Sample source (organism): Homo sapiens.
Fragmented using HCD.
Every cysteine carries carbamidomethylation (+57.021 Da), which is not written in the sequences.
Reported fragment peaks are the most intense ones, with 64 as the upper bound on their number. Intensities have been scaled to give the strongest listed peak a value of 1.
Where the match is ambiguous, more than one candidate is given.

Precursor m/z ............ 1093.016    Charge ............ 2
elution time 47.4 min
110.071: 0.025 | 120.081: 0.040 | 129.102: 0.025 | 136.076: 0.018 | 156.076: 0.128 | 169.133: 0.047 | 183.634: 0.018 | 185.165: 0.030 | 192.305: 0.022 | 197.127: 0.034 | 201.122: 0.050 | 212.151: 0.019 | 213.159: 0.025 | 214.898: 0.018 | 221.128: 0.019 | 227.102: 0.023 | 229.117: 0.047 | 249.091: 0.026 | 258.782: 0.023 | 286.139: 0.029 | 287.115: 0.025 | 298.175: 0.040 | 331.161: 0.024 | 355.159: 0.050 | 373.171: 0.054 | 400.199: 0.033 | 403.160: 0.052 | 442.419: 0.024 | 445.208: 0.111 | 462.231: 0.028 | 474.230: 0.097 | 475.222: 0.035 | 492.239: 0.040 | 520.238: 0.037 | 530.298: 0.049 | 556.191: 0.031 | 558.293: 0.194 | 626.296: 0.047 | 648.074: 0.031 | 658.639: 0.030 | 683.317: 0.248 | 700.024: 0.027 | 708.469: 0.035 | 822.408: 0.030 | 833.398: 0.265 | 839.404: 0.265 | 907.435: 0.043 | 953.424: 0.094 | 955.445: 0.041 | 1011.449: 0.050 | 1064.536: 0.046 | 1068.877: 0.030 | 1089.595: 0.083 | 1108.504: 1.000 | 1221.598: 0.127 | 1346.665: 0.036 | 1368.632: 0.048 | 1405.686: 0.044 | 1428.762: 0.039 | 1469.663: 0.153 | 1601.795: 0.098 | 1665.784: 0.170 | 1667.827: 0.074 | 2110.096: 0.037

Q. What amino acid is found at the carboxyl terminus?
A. H (histidine).

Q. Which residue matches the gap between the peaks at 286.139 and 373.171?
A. Gap 87.032: serine (S), residue mass 87.032.

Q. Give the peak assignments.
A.
m/z 110.071: imm(H)
m/z 120.081: imm(F)
m/z 156.076: y1
m/z 169.133: internal PV-CO
m/z 197.127: internal PV
m/z 201.122: a2
m/z 227.102: internal PE
m/z 229.117: b2
m/z 249.091: internal TM[+15.9949]
m/z 286.139: b3
m/z 287.115: y2
m/z 298.175: internal PVT
m/z 355.159: b4-H2O
m/z 373.171: b4
m/z 400.199: y3
m/z 445.208: internal PVTM[+15.9949]
m/z 492.239: a5
m/z 520.238: b5
m/z 558.293: internal PVTM[+15.9949]L
m/z 626.296: y5
m/z 683.317: y6
m/z 833.398: y16++
m/z 839.404: y8
m/z 1011.449: y10
m/z 1108.504: y11
m/z 1221.598: y12
m/z 1368.632: y13
m/z 1469.663: y14
m/z 1601.795: y16-CH4SO
m/z 1665.784: y16

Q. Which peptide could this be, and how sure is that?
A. VEGSFPVTM[+15.9949]LPGDGVGPELMH
Match confidence: very high

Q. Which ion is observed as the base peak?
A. What appears at m/z 1108.504 is y11, namely the last 11 residues (PGDGVGPELMH), charge 1+.